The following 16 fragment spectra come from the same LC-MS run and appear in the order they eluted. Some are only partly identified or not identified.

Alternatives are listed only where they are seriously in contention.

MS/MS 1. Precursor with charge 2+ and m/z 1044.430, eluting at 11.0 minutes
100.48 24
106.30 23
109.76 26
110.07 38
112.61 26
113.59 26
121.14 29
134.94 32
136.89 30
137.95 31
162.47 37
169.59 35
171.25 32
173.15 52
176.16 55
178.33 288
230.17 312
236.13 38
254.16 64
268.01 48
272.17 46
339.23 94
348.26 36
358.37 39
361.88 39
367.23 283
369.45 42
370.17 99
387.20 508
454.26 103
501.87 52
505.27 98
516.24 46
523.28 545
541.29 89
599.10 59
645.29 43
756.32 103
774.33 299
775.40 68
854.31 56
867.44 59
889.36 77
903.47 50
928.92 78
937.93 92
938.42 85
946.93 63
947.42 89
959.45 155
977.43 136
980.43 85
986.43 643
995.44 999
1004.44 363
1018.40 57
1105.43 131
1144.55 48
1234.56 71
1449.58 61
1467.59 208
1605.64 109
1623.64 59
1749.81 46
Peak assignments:
387.20: y3
516.24: y4
645.29: y5
774.33: y6
889.36: y7
1018.40: y8
367.23: b1
454.26: b2
541.29: b3
775.40: b5
903.47: b6
370.17: y3-17
756.32: y6-18
1449.58: y12-98
1623.64: y14-98
523.28: b3-18
928.92: b14-98^2
339.23: a1
995.44: precursor-98^2
254.16: internal-PR
110.07: imm(H)
230.17: tag ion
Best hit: (tmt)-HSSPHQS(ph)EDEEEPRD [uncertain]; or (tmt)-HSS(ph)PHQSEDEEEPRD [uncertain]

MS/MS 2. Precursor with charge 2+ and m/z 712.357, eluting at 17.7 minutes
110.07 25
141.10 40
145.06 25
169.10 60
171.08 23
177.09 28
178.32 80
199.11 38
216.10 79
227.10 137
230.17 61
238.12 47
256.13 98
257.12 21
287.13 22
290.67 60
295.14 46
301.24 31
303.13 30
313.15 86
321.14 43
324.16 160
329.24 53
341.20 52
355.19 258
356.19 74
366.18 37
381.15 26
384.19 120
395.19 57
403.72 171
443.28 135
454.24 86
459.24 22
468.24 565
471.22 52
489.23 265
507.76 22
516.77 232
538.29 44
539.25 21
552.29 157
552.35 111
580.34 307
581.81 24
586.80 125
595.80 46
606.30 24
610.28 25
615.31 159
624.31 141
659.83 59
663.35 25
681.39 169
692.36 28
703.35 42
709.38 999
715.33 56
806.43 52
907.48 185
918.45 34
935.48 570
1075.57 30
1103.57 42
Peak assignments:
177.09: y2
321.14: y4
489.23: y6
715.33: y8
329.24: b1
443.28: b2
580.34: b3
709.38: b4
806.43: b5
935.48: b6
468.24: b6^2
516.77: b7^2
1103.57: b8
552.29: b8^2
595.80: b9^2
624.31: b10^2
659.83: b11^2
216.10: y3-18
303.13: y4-18
471.22: y6-18
692.36: b4-17
918.45: b6-17
459.24: b6-18^2
507.76: b7-18^2
586.80: b9-18^2
615.31: b10-18^2
301.24: a1
552.35: a3
681.39: a4
907.48: a6
1075.57: a8
703.35: precursor-18^2
141.10: internal-PA-28
145.06: internal-SG
169.10: internal-PA
199.11: internal-EP-28
227.10: internal-EP
238.12: internal-PAS-18
256.13: internal-PAS
287.13: internal-ASGA
313.15: internal-PASG
324.16: internal-PEP
381.15: internal-NHE
384.19: internal-PASGA
395.19: internal-PEPA
539.25: internal-PEPASG
110.07: imm(H)
230.17: tag ion
Best hit: (tmt)-VNHEPEPASGAS [secure]
Molecular formula: C57[13C]4H95N16[15N]O22
Matched intensity: 85%
Specificity: one end was not made by the enzyme
Order not shown by the fragments: none

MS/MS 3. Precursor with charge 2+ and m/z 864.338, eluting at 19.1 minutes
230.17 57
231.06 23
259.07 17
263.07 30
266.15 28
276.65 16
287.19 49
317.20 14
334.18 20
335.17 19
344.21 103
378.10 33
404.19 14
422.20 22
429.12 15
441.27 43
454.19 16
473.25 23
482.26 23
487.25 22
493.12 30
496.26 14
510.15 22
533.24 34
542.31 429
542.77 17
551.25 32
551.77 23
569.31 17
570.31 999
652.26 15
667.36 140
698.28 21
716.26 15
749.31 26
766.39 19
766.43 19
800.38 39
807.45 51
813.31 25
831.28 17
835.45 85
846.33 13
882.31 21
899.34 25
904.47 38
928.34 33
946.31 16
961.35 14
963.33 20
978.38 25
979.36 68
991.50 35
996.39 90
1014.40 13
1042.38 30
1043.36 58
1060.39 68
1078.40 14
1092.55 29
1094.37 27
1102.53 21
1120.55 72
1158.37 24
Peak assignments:
510.15: y4
1158.37: y10
287.19: b1
344.21: b2
441.27: b3
570.31: b4
667.36: b5
835.45: b7
231.06: y2-17
493.12: y4-17
963.33: y9-98
1060.39: y10-98
1094.37: y10-64
904.47: b8-98
991.50: b9-98
1120.55: b10-98
542.31: a4
807.45: a7
263.07: internal-M(ox)D
266.15: internal-PPA
378.10: internal-M(ox)DD
230.17: tag ion
Best hit: (tmt)-GGPEPPAS(ph)SEM(ox)DDN [favoured]; or (tmt)-GGPEPPASS(ph)EM(ox)DDN [outside chance]

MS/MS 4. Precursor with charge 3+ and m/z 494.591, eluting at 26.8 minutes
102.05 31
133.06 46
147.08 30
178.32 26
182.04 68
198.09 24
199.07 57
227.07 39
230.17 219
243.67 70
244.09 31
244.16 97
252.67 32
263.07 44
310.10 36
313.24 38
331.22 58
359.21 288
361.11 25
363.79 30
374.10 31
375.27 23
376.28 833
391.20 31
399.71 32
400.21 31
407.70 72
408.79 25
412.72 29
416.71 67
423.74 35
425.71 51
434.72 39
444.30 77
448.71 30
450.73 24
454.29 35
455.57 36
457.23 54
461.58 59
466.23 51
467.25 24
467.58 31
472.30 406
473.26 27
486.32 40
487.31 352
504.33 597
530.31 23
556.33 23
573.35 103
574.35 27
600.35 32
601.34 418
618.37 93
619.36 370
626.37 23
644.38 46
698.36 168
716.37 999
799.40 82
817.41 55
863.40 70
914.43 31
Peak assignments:
376.28: y1
504.33: y2
252.67: y2^2
619.36: y3
359.21: b1
472.30: b2
601.34: b3
716.37: b4
863.40: b5
486.32: y2-18
487.31: y2-17
244.16: y2-17^2
454.29: b2-18
698.36: b4-18
799.40: b5-64
914.43: b6-64
331.22: a1
444.30: a2
573.35: a3
473.26: precursor-64^3
244.09: internal-N(deam)Q
263.07: internal-DM(ox)
102.05: imm(E)
230.17: tag ion
Best hit: (tmt)-ELEDM(ox)N(deam)QK(tmt) [secure]
Molecular formula: C56[13C]8H106N12[15N]2O23S
Matched intensity: 77%
Order not shown by the fragments: none

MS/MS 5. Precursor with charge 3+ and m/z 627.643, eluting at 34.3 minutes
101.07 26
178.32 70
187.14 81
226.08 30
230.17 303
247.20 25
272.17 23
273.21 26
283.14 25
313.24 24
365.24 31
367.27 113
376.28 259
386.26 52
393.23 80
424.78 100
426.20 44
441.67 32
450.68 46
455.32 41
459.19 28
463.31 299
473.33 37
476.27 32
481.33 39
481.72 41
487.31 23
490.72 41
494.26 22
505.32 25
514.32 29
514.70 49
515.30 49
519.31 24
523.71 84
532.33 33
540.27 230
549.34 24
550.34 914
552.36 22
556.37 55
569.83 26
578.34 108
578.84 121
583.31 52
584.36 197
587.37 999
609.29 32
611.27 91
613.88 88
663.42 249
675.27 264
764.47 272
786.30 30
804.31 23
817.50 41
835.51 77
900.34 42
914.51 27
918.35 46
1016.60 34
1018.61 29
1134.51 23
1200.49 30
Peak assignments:
376.28: y1
463.31: y2
550.34: y3
663.42: y4
764.47: y5
835.51: y6
393.23: b1
675.27: b3
804.31: b4
918.35: b5
532.33: y3-18
817.50: y6-18
786.30: b4-18
900.34: b5-18
1200.49: b8-18
365.24: a1
101.07: imm(Q)
230.17: tag ion
Best hit: (tmt)-YMC(triox)ENQATISSK(tmt) [probable]
Molecular formula: C72[13C]8H131N17[15N]2O28S2
Matched intensity: 47%
Order not shown by the fragments: M2-C3

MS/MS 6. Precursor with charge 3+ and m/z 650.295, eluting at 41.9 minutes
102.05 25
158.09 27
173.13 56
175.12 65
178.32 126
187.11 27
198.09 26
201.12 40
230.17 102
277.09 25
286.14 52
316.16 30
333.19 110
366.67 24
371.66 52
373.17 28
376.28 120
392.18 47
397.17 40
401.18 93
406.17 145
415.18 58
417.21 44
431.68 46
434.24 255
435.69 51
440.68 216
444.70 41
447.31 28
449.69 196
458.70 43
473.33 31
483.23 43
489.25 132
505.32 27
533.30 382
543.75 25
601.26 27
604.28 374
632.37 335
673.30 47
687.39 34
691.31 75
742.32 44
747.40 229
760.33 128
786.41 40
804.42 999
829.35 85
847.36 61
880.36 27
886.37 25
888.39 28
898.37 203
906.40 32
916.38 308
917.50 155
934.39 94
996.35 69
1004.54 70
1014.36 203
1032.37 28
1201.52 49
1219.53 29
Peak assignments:
175.12: y1
333.19: y3
434.24: y4
533.30: y5
632.37: y6
747.40: y7
804.42: y8
917.50: y9
1004.54: y10
673.30: y13^2
489.25: b3
604.28: b4
1032.37: b8
158.09: y1-17
316.16: y3-17
417.21: y4-17
786.41: y8-18
760.33: b6-98
847.36: b7-98
934.39: b8-98
1014.36: b8-18
1219.53: b11-98
173.13: internal-SL-28
201.12: internal-SL
286.14: internal-LGD
373.17: internal-SLGD
230.17: tag ion
Best hit: (tmt)-SGDN(deam)S(ph)SSSLGDVVTGTR [probable]
Molecular formula: C71[13C]4H127N21[15N]O36P
Matched intensity: 62%
Order not shown by the fragments: S1-D3, S5-S7, G15-T16

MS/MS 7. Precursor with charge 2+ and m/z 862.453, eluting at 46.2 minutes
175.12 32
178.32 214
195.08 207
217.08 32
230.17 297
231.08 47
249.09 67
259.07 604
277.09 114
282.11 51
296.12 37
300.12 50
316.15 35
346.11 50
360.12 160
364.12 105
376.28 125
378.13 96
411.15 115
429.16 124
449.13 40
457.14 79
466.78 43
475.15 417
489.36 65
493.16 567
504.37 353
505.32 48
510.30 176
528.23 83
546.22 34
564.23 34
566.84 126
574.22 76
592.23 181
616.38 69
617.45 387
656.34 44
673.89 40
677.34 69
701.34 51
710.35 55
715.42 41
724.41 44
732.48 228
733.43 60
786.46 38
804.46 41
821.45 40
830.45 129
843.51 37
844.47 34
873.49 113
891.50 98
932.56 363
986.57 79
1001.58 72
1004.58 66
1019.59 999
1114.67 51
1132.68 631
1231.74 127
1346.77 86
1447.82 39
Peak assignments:
376.28: y1
505.32: y2
733.43: y4
804.46: y5
891.50: y6
1004.58: y7
715.42: y4-18
786.46: y5-18
873.49: y6-18
986.57: y7-18
230.17: tag ion
Best hit: (tmt)-QPPS(ph)ISAEVEK(tmt) at M+1 [uncertain]; or (tmt)-Q(deam)PPS(ph)ISAEVEK(tmt) [outside chance]

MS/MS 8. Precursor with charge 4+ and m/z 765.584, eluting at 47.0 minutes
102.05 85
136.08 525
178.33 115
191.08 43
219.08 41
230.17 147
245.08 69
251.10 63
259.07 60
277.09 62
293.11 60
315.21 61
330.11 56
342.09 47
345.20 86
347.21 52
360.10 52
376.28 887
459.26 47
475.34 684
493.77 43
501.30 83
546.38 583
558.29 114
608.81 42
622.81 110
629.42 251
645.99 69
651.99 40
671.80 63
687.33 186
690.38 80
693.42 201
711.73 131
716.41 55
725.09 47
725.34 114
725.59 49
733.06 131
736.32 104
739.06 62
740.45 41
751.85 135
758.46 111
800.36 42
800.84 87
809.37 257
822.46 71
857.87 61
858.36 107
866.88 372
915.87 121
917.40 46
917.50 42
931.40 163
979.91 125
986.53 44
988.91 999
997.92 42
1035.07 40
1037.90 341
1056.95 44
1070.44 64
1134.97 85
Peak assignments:
376.28: y1
475.34: y2
546.38: y3
693.42: y4
347.21: y4^2
822.46: y5
345.20: b1
501.30: b2
671.80: b9^2
736.32: b10^2
800.84: b11^2
915.87: b13^2
1037.90: b15^2
629.42: y4-64
315.21: y4-64^2
758.46: y5-64
979.91: y14-17^2
191.08: internal-M(ox)A-28
219.08: internal-M(ox)A
245.08: internal-ED
259.07: internal-EM(ox)-18
277.09: internal-EM(ox)
293.11: internal-YE
342.09: internal-EDD-18
360.10: internal-EDD
102.05: imm(E)
136.08: imm(Y)
230.17: tag ion
Best hit: (tmt)-N(deam)RPGY(ph)VSEEEEDDEDYEM(ox)AVK(tmt) [probable]
Molecular formula: C120[13C]8H194N27[15N]2O53PS
Matched intensity: 55%
Order not shown by the fragments: P3-E9, E14-D15

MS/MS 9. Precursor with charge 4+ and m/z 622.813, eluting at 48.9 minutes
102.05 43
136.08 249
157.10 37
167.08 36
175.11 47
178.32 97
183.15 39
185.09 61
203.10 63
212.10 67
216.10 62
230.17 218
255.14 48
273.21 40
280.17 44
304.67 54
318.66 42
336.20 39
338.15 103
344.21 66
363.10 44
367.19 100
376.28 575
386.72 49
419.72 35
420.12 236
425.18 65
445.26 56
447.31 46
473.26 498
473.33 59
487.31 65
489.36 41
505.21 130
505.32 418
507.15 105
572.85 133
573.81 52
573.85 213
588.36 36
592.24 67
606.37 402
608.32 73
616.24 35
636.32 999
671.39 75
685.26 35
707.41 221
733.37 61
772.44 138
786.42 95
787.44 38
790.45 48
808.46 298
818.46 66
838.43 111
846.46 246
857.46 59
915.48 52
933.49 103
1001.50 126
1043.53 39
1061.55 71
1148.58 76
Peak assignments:
376.28: y1
505.32: y2
606.37: y3
707.41: y4
808.46: y5
344.21: b1
473.26: b2
636.32: b3
733.37: b4
846.46: b5
933.49: b6
1061.55: b7
1148.58: b8
487.31: y2-18
588.36: y3-18
790.45: y5-18
915.48: b6-18
1043.53: b7-18
445.26: a2
608.32: a3
818.46: a5
157.10: internal-SP-28
167.08: internal-SP-18
175.11: internal-TT-28
185.09: internal-SP
203.10: internal-TT
212.10: internal-PN
216.10: internal-SQ
102.05: imm(E)
136.08: imm(Y)
230.17: tag ion
Best hit: (tmt)-NEYPLSQSPNC(mmts)GITTTEK(tmt) at M+2 [favoured]; or (tmt)-NEYPLSQSPN(deam)C(mmts)GITTTEK(tmt) at M+1 [outside chance]

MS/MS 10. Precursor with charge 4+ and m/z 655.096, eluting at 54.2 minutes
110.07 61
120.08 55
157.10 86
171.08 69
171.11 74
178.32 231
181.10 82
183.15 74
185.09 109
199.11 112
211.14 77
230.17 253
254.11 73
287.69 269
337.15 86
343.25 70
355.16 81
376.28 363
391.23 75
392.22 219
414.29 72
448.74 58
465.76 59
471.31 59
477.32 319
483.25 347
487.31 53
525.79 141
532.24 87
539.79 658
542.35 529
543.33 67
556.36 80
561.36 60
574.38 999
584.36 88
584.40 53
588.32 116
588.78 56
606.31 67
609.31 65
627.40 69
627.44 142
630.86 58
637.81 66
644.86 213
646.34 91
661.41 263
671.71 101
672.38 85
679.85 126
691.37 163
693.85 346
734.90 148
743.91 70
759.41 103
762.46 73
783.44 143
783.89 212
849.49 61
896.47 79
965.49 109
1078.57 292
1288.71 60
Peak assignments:
376.28: y1
477.32: y2
574.38: y3
287.69: y3^2
661.41: y4
762.46: y5
849.49: y6
414.29: b2
543.33: b3
672.38: b4
532.24: b7^2
588.78: b8^2
693.85: b10^2
556.36: y3-18
965.49: b7-98
483.25: b7-98^2
1078.57: b8-98
539.79: b8-98^2
588.32: b9-98^2
1288.71: b10-98
644.86: b10-98^2
743.91: b12-98^2
783.89: b12-18^2
157.10: internal-PS-28
171.11: internal-PT-28
181.10: internal-PT-18
183.15: internal-LP-28
185.09: internal-PS
199.11: internal-PT
211.14: internal-LP
110.07: imm(H)
230.17: tag ion
Best hit: (tmt)-ALEQ(deam)S(ph)HSLPLPTPSSTSPTK(tmt) [probable]
Molecular formula: C106[13C]8H188N25[15N]2O40P
Matched intensity: 64%
Order not shown by the fragments: A1-L2, S5-S7, P9-L10, P11-S14

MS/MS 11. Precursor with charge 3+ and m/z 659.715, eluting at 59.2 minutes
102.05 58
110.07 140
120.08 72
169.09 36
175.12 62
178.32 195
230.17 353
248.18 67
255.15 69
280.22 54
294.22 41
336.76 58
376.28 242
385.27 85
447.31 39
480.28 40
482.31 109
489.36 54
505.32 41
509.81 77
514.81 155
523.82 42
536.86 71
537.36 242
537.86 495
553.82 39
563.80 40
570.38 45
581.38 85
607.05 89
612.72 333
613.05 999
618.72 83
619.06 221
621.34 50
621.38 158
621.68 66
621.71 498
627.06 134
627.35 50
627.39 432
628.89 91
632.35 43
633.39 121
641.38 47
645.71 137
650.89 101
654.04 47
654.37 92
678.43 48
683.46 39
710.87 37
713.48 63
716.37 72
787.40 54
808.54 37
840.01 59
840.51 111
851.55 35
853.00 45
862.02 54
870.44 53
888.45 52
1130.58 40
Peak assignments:
175.12: y1
482.31: y4
581.38: y5
294.22: b1^2
563.80: b6^2
255.15: y2-17
385.27: b3-98^2
514.81: b6-98^2
230.17: tag ion
Best hit: (tmt)-K(tmt)LS(ph)SGDLRVPIPR at M+1 [favoured]; or (tmt)-K(tmt)LSS(ph)GDLRVPIPR at M+1 [outside chance]

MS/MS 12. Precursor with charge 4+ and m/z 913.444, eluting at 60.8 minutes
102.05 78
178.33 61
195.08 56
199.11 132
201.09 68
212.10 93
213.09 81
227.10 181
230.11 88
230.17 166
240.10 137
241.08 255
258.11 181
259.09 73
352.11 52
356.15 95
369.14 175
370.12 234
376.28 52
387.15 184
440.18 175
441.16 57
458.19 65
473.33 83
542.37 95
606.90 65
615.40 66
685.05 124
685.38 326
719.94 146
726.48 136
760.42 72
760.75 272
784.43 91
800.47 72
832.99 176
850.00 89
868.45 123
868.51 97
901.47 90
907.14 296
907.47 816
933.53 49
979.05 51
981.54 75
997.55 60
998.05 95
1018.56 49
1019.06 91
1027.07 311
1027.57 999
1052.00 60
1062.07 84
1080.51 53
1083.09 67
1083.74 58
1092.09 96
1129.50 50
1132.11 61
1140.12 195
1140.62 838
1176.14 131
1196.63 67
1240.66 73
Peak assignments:
868.45: y8
981.54: y9
1196.63: y12
1129.50: b20^2
1052.00: b19-98^2
1080.51: b20-98^2
102.05: imm(E)
230.17: tag ion
Best hit: (tmt)-S(ph)HSLSRPGPAEGEAEGEAEGPVGSALGSYATLTR at M+1 [outside chance]; or (tmt)-SHS(ph)LSRPGPAEGEAEGEAEGPVGSALGSYATLTR at M+1 [outside chance]; or (tmt)-SHSLS(ph)RPGPAEGEAEGEAEGPVGSALGSYATLTR at M+1 [outside chance]

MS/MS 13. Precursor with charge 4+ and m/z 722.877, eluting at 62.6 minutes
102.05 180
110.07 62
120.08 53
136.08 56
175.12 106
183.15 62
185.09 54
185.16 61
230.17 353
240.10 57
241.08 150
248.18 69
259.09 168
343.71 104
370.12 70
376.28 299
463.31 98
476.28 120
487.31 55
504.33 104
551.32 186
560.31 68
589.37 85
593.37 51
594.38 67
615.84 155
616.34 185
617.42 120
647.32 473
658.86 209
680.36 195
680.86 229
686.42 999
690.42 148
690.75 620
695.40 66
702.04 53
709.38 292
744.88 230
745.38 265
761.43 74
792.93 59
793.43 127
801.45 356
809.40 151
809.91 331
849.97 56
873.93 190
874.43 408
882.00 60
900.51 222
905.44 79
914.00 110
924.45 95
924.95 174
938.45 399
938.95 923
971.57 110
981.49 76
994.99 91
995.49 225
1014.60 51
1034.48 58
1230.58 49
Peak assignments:
175.12: y1
476.28: y4
589.37: y5
686.42: y6
343.71: y6^2
801.45: y7
900.51: y8
647.32: b5
551.32: b7^2
615.84: b8^2
680.36: b9^2
744.88: b10^2
809.40: b11^2
873.93: b12^2
938.45: b13^2
994.99: b14^2
102.05: imm(E)
230.17: tag ion
616.34: b8^2 isotope
680.86: b9^2 isotope
745.38: b10^2 isotope
Best hit: (tmt)-TGSGDPK(tmt)EEEEEELVDPLTTVR [secure]
Molecular formula: C117[13C]8H204N28[15N]2O47
Matched intensity: 46%
Specificity: one end was not made by the enzyme
Order not shown by the fragments: T1-D5, P6-K7, T19-V21

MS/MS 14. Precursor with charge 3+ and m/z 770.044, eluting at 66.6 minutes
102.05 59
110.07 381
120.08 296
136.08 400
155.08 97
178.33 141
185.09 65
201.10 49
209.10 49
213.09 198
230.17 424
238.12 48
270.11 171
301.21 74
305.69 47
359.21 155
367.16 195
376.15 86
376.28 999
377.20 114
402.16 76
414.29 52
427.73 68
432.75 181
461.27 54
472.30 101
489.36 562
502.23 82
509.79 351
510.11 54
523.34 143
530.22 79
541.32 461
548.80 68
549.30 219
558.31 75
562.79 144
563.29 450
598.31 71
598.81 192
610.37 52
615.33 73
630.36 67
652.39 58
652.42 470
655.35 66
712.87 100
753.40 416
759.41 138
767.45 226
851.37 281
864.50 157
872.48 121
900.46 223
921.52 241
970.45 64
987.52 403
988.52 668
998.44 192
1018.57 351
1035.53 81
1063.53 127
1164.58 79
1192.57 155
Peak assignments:
376.28: y1
489.36: y2
652.42: y3
767.45: y4
864.50: y5
432.75: y5^2
921.52: y6
461.27: y6^2
1018.57: y7
509.79: y7^2
359.21: b1
472.30: b2
851.37: b5
998.44: b6
541.32: b3-98
753.40: b5-98
900.46: b6-98
1063.53: b7-98
1192.57: b8-98
970.45: a6
155.08: internal-PG
185.09: internal-PD-28
213.09: internal-PD
270.11: internal-GPD
367.16: internal-PGPD
376.15: internal-PDY
530.22: internal-PGPDY
102.05: imm(E)
120.08: imm(F)
136.08: imm(Y)
230.17: tag ion
Best hit: (tmt)-ELS(ph)PDFYQ(deam)PGPDYIK(tmt) [favoured]; or (tmt)-ELS(ph)PDFYQPGPDYIK(tmt) at M+1 [outside chance]

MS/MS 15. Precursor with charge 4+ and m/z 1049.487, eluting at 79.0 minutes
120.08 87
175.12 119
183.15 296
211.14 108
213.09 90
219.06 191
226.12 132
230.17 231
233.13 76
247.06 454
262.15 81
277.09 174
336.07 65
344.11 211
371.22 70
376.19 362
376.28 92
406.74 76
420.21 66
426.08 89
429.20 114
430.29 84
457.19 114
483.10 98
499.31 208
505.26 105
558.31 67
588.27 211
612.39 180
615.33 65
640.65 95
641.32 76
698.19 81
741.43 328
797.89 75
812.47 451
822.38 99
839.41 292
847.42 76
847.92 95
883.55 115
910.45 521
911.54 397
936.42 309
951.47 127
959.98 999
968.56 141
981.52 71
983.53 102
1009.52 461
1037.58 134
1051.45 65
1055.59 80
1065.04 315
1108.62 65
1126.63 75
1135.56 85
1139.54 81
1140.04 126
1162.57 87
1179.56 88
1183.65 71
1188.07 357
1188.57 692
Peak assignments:
175.12: y1
262.15: y2
376.19: y3
588.27: y5
936.42: y8
1051.45: y9
797.89: y12^2
847.42: y13^2
959.98: y15^2
1065.04: y17^2
1139.54: y18^2
1188.07: y19^2
430.29: b2
839.41: b5
910.45: b6
1009.52: b7
951.47: y15-17^2
1179.56: y19-17^2
499.31: b3-98
612.39: b4-98
741.43: b5-98
812.47: b6-98
911.54: b7-98
968.56: b8-98
1055.59: b9-98
1135.56: b9-18
1126.63: b10-98
1183.65: b11-98
981.52: a7
183.15: internal-LP-28
211.14: internal-LP
213.09: internal-PD
219.06: internal-PC(mmts)-28
226.12: internal-PQ
247.06: internal-PC(mmts)
277.09: internal-EM(ox)
336.07: internal-GC(mmts)E
344.11: internal-PC(mmts)P
426.08: internal-C(mmts)EM(ox)
457.19: internal-LPC(mmts)P
483.10: internal-GC(mmts)EM(ox)
120.08: imm(F)
230.17: tag ion
847.92: y13^2 isotope
1140.04: y18^2 isotope
1188.57: y19^2 isotope
Best hit: (tmt)-SIS(ph)LEAVGSAGC(mmts)EM(ox)LPC(mmts)PIPQVGK(tmt)EDNSFPDNSR at M+1 [probable]
Molecular formula: C167[13C]8H284N43[15N]2O61PS5
Matched intensity: 86%
Order not shown by the fragments: S1-I2, S3-E5, G8-L15, P18-I19, P20-Q21, G23-E25, N27-F29, P30-D31

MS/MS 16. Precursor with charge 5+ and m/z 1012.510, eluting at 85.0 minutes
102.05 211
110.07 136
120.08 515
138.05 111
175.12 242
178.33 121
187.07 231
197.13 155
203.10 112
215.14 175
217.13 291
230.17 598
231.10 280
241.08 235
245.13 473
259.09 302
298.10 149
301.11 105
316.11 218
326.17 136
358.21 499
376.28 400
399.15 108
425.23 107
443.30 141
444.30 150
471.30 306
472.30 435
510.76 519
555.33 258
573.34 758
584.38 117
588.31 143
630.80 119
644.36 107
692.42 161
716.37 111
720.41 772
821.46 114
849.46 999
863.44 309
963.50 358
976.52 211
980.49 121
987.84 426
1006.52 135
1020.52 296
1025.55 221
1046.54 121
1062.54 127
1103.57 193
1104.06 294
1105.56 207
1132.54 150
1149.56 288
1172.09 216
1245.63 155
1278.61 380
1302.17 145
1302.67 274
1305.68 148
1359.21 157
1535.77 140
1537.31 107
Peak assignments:
175.12: y1
588.31: y5
716.37: y6
863.44: y7
976.52: y8
1105.56: y9
1305.68: y11
1535.77: y13
1046.54: y24^3
472.30: b2
573.34: b3
720.41: b4
849.46: b5
963.50: b6
1020.52: b7
1149.56: b8
1278.61: b9
555.33: b3-18
1132.54: b8-17
444.30: a2
692.42: a4
821.46: a5
187.07: internal-GE
197.13: internal-IT-18
203.10: internal-TE-28
215.14: internal-IT
217.13: internal-PF-28
231.10: internal-TE
241.08: internal-EE-18
245.13: internal-PF
259.09: internal-EE
298.10: internal-GEE-18
301.11: internal-ENG
316.11: internal-GEE
358.21: internal-LPF
471.30: internal-LPFL
584.38: internal-PFLIL
102.05: imm(E)
110.07: imm(H)
120.08: imm(F)
230.17: tag ion
Best hit: (tmt)-EITFENGEELTEEGLPFLILFHM(ox)K(tmt)DDTESLEIFQNEVAR at M+1 [probable]
Molecular formula: C221[13C]8H352N50[15N]2O74S
Matched intensity: 73%
Order not shown by the fragments: E1-I2, L10-L15, P16-D26, T27-E28, S29-L30, N35-A38

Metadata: Sampled organism(s): Mus musculus. The sample: strain: C57BL/6J; material: quadriceps muscle; extract: TiO2 phosphopeptide enrichment (acetyl-lysine flow-through); sex: male; mixed groups: young, aged, aged + Corylin, pooled reference. Digested with trypsin. The peptides were measured on Orbitrap Fusion Lumos.